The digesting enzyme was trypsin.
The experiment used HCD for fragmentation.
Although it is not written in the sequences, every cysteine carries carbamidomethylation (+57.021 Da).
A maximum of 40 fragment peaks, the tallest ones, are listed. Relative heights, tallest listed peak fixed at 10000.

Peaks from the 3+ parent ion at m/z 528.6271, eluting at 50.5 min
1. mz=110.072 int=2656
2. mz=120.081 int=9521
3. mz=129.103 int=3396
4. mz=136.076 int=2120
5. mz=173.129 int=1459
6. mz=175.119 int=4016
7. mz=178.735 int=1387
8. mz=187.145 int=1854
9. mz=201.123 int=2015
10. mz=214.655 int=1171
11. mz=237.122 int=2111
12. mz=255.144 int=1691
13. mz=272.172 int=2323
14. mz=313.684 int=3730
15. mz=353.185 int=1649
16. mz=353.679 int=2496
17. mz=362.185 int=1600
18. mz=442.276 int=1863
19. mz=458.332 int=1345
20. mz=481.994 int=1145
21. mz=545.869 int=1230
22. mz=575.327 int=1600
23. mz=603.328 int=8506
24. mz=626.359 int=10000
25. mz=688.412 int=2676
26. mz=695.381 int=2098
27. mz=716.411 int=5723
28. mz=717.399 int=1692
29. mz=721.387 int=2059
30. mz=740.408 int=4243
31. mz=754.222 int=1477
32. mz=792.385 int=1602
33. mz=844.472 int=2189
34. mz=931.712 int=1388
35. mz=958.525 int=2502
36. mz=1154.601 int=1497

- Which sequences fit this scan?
  LRDFALQNPSAVPR
Reliability: near certain

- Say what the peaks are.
    175.12 y1
  272.17 y2
  442.28 y4
  626.36 y6
  313.68 y6^2
  740.41 y7
  603.33 b5
  716.41 b6
  844.47 b7
  958.53 b8
  255.14 y2-NH3
  688.41 a6
  120.08 imm F

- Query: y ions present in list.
  y1, y2, y4, y6 and y7.

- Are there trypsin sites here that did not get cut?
  1: after R2.

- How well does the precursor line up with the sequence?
  Calculated m/z 528.6266 implies an error of +0.9 ppm.